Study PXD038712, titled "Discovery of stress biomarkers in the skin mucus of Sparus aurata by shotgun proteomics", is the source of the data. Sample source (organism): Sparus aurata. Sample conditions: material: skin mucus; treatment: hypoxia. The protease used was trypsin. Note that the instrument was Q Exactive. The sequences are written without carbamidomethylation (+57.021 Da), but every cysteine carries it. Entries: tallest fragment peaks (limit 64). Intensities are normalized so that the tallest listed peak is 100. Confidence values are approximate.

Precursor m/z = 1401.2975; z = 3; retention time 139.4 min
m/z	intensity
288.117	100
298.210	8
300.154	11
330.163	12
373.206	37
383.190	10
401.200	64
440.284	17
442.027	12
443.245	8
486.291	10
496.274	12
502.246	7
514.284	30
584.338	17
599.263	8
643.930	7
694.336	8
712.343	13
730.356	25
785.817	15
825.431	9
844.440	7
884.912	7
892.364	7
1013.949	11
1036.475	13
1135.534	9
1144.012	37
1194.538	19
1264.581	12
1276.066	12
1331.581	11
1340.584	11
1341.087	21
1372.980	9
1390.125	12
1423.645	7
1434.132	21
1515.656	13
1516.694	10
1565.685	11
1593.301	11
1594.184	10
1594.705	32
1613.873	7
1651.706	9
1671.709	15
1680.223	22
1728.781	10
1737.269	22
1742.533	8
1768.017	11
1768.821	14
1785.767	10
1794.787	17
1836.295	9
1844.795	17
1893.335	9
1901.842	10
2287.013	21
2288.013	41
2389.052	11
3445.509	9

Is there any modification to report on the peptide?
Nope.

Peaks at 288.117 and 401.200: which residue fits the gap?
Between the peaks lies a gap of 113.083, matching leucine or isoleucine (L/I), for which the residue mass is 113.084.

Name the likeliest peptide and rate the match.
TDALITDLGDGTYSVEYTPYEEGPHNVEVCYEGSPVPK
ID confidence: fairly high, 90%

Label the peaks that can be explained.
| m/z | ion |
|---|---|
| 440.284 | y4 |
| 584.338 | y6 |
| 1036.475 | y9 |
| 1135.534 | y10 |
| 1264.581 | y11 |
| 1768.821 | y16 |
| 884.912 | y16 2+ |
| 1013.949 | y18 2+ |
| 2287.013 | y20 |
| 1144.012 | y20 2+ |
| 1194.538 | y21 2+ |
| 1276.066 | y22 2+ |
| 1340.584 | y23 2+ |
| 1390.125 | y24 2+ |
| 1565.685 | y27 2+ |
| 1594.184 | y28 2+ |
| 1651.706 | y29 2+ |
| 1680.223 | y30 2+ |
| 1844.795 | y33 2+ |
| 288.117 | b3 |
| 401.200 | b4 |
| 514.284 | b5 |
| 730.356 | b7 |
| 1423.645 | b14 |
| 1331.581 | y23-H2O 2+ |
| 1671.709 | y30-NH3 2+ |
| 1785.767 | y32-NH3 2+ |
| 1836.295 | y33-NH3 2+ |
| 383.190 | b4-H2O |
| 496.274 | b5-H2O |
| 712.343 | b7-H2O |
| 825.431 | b8-H2O |
| 373.206 | a4 |
| 486.291 | a5 |
| 298.210 | internal ALI |
| 300.154 | internal DAL |
| 330.163 | internal ITD |
| 443.245 | internal LITD |
| 1341.087 | y23 2+ iso1 |
| 2288.013 | y20 iso1 |